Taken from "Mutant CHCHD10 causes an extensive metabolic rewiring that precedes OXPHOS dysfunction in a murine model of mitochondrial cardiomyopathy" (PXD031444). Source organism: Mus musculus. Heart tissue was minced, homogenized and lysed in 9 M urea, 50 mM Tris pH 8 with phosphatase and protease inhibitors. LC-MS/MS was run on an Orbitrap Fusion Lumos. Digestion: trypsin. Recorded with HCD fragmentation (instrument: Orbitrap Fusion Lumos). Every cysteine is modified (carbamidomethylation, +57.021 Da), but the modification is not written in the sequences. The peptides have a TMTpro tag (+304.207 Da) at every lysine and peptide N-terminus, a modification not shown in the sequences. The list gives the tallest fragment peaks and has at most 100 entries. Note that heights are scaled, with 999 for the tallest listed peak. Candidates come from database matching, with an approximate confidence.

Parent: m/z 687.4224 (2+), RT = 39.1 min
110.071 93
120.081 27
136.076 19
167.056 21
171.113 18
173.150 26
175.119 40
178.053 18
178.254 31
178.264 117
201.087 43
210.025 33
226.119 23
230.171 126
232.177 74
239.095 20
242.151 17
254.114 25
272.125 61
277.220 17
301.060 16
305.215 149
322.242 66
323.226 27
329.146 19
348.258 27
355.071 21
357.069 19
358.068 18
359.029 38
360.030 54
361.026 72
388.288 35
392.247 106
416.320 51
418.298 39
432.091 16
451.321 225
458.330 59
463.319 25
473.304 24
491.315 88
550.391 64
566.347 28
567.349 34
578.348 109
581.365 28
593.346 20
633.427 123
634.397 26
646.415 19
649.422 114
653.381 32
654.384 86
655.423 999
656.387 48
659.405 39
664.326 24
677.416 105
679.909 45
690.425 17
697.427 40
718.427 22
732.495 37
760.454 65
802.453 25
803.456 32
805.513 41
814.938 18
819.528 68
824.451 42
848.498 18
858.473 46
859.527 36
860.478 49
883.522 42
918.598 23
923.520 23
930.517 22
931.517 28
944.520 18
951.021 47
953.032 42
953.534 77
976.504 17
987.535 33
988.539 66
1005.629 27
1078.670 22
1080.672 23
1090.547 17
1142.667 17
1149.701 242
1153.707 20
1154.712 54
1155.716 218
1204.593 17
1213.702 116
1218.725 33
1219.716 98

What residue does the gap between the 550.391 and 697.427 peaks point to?
The spacing comes out at 147.036. That corresponds to methionine (M) with oxidation, residue mass 147.035.

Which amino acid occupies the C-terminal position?
Lysine, K.

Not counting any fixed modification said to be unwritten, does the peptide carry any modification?
Yes, as follows: oxidation on M5.

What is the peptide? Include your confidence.
SVSVM(+15.99)VK - 0.99

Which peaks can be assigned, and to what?
305.22 cleaved tag
392.25 b1
451.32 y1
463.32 a2
473.30 b2-H2O
491.32 b2
550.39 y2
578.35 b3
633.43 y3-CH4SO
649.42 a4
655.42 p-CH4SO²⁺
659.41 b4-H2O
677.42 b4
697.43 y3
732.50 y4-CH4SO
760.45 b5-CH4SO
819.53 y5-CH4SO
824.45 b5
859.53 b6-CH4SO
883.52 y5
918.60 y6-CH4SO
923.52 b6